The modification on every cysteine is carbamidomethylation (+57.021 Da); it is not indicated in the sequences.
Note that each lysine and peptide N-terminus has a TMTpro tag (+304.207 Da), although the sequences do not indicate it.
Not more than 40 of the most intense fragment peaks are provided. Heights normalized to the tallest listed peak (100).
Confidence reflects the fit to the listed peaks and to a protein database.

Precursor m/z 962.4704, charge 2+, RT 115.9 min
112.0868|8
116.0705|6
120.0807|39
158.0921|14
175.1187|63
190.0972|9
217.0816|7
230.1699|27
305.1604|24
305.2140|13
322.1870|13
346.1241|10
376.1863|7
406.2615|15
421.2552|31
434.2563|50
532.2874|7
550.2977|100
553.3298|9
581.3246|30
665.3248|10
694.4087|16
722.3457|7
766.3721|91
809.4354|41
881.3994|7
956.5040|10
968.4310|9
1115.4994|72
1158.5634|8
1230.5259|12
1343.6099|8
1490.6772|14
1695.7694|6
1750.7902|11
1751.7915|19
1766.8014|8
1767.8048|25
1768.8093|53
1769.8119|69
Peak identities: y1 (175.1187); y2 (322.1870); y3 (421.2552); y4 (550.2977); y5 (665.3248); y6 (766.3721); y7 (881.3994); y8 (968.4310); y9 (1115.4994); y10 (1230.5259); y11 (1343.6099); y12 (1490.6772); b1 (434.2563); b2 (581.3246); b3 (694.4087); b4 (809.4354); b5 (956.5040); b7 (1158.5634); y1-NH3 (158.0921); y2-NH3 (305.1604); y4-H2O (532.2874); a1 (406.2615); a2 (553.3298); int(DT) (217.0816); int(TDE) (346.1241); int(FID) (376.1863); immonium R-NH3 (112.0868); immonium F (120.0807); whole tag (305.2140)
Peptide: EFIDFSDTDEVFR
Match probability: 99%
Alternatives: -
Mods: only the fixed ones | Elemental formula: C81[13C]7H127N17[15N]2O29 | Monoisotopic mass: 1922.9223 Da | Matched intensity: 75% | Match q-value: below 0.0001 | Taxon: Homo sapiens

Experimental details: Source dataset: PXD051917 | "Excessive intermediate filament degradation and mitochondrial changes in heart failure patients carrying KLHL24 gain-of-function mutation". The sample is from Homo sapiens. Proteolysis: trypsin. Mass spectrometer Orbitrap Exploris 480, fragmentation HCD.